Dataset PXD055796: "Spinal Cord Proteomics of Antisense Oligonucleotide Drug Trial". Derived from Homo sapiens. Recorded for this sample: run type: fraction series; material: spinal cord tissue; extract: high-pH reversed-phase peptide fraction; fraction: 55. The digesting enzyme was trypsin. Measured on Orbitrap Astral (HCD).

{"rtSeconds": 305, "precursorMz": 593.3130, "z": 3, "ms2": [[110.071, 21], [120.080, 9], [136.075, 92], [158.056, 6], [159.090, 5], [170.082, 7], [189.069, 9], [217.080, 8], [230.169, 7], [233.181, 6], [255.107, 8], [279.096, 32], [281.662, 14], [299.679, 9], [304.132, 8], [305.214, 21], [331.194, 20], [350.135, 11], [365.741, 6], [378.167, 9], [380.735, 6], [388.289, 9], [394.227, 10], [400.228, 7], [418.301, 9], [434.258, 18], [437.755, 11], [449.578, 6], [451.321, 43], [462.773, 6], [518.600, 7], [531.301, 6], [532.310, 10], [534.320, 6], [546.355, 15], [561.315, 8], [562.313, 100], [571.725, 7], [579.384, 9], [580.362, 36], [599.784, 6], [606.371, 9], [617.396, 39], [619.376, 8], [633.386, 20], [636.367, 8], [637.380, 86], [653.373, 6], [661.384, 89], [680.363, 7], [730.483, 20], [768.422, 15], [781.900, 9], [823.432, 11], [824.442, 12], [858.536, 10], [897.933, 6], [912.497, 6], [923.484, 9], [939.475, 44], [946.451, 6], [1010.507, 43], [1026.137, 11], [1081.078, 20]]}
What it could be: {"[TMTpro]-EQVYDAMGEK[TMTpro]": 0.99}
Mods: a TMTpro tag on the N-terminus and a TMTpro tag on K10
Theoretical neutral mass: 1776.9213 Da
Error: -2.3 ppm
Intensity explained: 61%
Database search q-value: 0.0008
Protein match: Nuclear autoantigenic sperm protein (NASP, P49321)
Taxon: Homo sapiens
Order taken from the database: none
Marked peaks:
- b2, 562.313
- Y immonium, 136.075
- b3, 661.384
- y3, 637.380
- b5, 939.475
- b6, 1010.507
- y1, 451.321
- y2, 580.362
- internal YD, 279.096
- intact tag, 305.214
- a3, 633.386
- b1, 434.258
- y4, 768.422
- b4, 824.442
- internal YDA, 350.135
- internal VYD, 378.167
- internal MG, 189.069
- y3-H2O, 619.376
- a2, 534.320